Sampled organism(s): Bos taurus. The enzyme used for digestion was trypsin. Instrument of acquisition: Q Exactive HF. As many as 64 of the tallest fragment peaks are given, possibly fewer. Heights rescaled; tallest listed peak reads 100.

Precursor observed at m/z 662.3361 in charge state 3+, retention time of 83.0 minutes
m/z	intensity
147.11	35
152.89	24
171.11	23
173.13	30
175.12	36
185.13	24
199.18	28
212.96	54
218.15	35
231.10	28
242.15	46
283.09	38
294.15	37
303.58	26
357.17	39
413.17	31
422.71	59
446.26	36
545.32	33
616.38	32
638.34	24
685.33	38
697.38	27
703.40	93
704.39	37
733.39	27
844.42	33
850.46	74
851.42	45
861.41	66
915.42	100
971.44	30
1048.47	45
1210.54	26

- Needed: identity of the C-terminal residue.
  Residue: lysine (K).

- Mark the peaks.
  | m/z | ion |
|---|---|
| 147.11 | y1 |
| 242.15 | b2 |
| 294.15 | y2 |
| 357.17 | b3 |
| 685.33 | y5 |
| 697.38 | b6 |
| 844.42 | b7 |
| 851.42 | y7-CH4SO |
| 915.42 | y7 |

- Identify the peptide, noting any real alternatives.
  IQDVLQM[Oxidation]LLTEYLDM[Oxidation]K (0.99)

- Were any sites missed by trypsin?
  No missed cleavages.

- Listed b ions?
  b2, b3, b6 and b7.